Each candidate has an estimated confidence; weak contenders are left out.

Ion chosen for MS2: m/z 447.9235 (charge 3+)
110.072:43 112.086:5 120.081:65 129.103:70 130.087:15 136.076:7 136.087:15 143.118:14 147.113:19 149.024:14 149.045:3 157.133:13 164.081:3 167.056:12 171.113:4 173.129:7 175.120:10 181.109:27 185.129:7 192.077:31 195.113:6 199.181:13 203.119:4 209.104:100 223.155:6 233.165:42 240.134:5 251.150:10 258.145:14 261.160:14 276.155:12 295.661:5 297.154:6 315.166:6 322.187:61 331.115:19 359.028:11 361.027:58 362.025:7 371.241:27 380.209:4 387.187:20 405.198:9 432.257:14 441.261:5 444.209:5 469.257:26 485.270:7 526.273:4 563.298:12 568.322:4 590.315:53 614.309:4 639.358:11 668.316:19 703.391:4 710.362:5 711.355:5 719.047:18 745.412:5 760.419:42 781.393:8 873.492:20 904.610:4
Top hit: AHLFIGLGKEEK
Reliability: 99%
Modifications: none | Molecular formula: C62H100N16O17 | Precursor error: +2.6 ppm | Cleavages seen: 9 of 11 | Neutral mass: 1340.749 Da | Order taken from the database: A1-H2, G8-K9
Peak annotations:
b2: 209.104
y1-H2O: 129.103
imm F: 120.081
b3: 322.187
y5: 590.315
imm H: 110.072
y7: 760.419
int LF-CO: 233.165
a2: 181.109
b4: 469.257
y3-H2O: 387.187
y8: 873.492
y1: 147.113
y1-NH3: 130.087
y2-H2O: 258.145
int LF: 261.160
int IG-CO: 143.118
y2: 276.155
b6: 639.358
int HL: 251.150
y3: 405.198
int GKE-H2O: 297.154
int GKE: 315.166
int HL-CO: 223.155
int GKEE: 444.209
a4: 441.261
y5(2+): 295.661
int IG: 171.113
y6: 703.391

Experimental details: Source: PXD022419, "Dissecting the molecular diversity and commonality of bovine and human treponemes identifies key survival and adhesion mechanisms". Experimental condition: organism: Treponema pedis; material: cell pellet. Cleaved with trypsin. Acquired on Q Exactive.